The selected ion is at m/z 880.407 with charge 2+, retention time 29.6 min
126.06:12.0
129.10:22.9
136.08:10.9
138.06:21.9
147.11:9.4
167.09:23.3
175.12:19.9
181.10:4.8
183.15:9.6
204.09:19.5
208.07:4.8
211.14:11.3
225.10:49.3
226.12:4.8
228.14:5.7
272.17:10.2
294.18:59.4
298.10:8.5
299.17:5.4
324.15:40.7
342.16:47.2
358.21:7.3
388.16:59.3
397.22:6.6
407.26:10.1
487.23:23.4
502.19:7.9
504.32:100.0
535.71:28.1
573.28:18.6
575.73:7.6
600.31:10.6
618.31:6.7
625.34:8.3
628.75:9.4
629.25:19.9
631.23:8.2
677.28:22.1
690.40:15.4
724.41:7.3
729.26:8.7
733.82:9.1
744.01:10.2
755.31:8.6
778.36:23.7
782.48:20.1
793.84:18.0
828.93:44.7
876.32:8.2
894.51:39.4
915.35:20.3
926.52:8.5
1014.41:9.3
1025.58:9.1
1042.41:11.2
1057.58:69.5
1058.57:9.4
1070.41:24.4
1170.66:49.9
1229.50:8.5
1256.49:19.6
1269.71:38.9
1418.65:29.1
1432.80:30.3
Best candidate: GFHC[+57.0215]ESSAH[+57.0215]WPIFK (80%); another sequence or form (20%)
Ion assignments:
y1-H2O	129.10
y1	147.11
y2	294.18
b3-H2O	324.15
b3	342.16
int. PIF	358.21
int. WPI	397.22
y3	407.26
b4	502.19
y4	504.32
b9 2+	535.71
b10 2+	628.75
b5	631.23
b11 2+	677.28
y5	690.40
b12 2+	733.82
y12 2+	778.36
b8	876.32
b9	1070.41
b10	1256.49
y11	1418.65

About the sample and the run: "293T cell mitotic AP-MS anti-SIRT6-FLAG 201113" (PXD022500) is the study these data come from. The origin of the sample is Homo sapiens. Recorded for this sample: strain: HEK293T; material: cells; treatment: paclitaxel (mitotic arrest); time: mitosis; medium: DMEM with 10% fetal bovine serum; extract: anti-FLAG immunoprecipitation, in-gel digest. For digestion, trypsin was used. Spectra were acquired by HCD fragmentation; the instrument was Q Exactive HF.